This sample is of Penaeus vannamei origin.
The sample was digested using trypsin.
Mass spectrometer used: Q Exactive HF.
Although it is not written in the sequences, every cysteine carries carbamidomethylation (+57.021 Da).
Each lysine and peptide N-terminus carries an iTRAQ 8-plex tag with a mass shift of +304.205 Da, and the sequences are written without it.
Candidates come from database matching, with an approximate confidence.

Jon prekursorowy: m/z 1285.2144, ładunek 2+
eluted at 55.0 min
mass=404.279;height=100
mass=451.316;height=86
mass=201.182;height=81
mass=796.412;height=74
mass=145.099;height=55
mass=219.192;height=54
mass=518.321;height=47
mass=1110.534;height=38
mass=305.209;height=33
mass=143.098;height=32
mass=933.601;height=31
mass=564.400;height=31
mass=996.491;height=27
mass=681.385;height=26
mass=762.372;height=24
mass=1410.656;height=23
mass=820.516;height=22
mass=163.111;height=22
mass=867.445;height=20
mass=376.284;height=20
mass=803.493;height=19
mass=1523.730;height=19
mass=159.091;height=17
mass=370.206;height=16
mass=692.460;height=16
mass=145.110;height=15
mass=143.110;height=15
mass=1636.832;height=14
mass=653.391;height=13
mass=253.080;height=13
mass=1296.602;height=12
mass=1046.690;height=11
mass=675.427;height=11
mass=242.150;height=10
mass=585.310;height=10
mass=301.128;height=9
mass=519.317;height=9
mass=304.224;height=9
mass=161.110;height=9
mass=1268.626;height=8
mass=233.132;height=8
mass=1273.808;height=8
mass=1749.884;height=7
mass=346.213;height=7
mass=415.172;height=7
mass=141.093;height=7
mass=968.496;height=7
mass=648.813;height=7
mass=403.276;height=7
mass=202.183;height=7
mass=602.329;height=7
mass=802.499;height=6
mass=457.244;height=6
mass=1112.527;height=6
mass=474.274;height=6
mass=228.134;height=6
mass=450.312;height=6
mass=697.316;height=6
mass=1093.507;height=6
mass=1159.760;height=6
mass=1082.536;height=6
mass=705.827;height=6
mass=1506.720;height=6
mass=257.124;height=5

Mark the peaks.
159.091,W immonium
228.134,int. NL
242.150,int. IQ
257.124,int. QQ
301.128,int. NW
305.209,tag ion
370.206,int. IQQ
376.284,a1
404.279,b1
415.172,int. NWN
451.316,y1
518.321,b2
564.400,y2
653.391,a3
675.427,y3-NH3
681.385,b3
692.460,y3
796.412,b4
803.493,y4-NH3
820.516,y4
867.445,b5
933.601,y5
968.496,a6
996.491,b6
1046.690,y6
1082.536,a7
1093.507,b7-NH3
1110.534,b7
1159.760,y7
1273.808,y8
1296.602,b8
1410.656,b9
1506.720,b10-NH3
1523.730,b10
1636.832,b11

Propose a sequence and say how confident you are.
VNYDAENWNLIIQQLK
Match confidence: 99%

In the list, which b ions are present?
b1, b2, b3, b4, b5, b6, b7, b8, b9, b10 and b11.

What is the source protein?
Aminopeptidase (C7M84_014558, A0A423ST31), residues 654 to 669.

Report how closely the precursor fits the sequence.
Theoretical m/z 1285.2153; mass error -0.7 ppm.